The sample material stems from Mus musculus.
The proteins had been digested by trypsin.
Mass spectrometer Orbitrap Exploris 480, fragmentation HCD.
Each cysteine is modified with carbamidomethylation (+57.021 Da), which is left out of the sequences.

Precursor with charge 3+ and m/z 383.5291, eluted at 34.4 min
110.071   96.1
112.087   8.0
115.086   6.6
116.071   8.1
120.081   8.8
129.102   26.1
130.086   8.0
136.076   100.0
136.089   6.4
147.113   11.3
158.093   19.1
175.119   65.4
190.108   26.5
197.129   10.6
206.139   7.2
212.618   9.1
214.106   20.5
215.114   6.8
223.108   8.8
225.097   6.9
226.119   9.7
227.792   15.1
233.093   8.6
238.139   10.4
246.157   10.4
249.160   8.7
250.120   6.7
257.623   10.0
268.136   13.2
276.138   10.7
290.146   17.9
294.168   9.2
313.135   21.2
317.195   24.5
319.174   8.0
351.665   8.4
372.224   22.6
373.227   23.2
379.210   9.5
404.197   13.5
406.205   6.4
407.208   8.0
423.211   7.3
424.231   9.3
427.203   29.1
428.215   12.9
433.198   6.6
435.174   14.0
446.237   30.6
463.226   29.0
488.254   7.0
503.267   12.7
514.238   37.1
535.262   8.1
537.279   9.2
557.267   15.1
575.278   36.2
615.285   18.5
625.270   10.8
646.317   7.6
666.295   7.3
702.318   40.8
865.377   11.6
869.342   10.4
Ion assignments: 175.119 y1 +R | 246.157 y2 +A | 317.195 y3 +A | 446.237 y4 +E | 575.278 y5 +E | 646.317 y6 +A | 276.138 b2 +M[+15.9949]K | 404.197 b3 +Q | 503.267 b4 +V | 158.093 y1-NH3 | 428.215 y8-H2O 2+ | 112.087 imm(R-NH3)
Peptide call: M[+15.9949]KQVAEEAAR
Conf.: very strong
Mods: oxidation on M1 | Chemical formula: C46H81N15O17S | Monoisotopic mass: 1147.5656 Da | Error: -0.1 ppm | Explained intensity: 23% | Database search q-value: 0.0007 | Species: Mus musculus
Probably co-isolated: RHESDEDSLGSSGR, charge 4, m/z 383.67; its peaks: 294.168 b2 | 319.174 y3 | 406.205 y4 | 423.211 b3 | 463.226 y5 | 625.270 b5 | 869.342 b7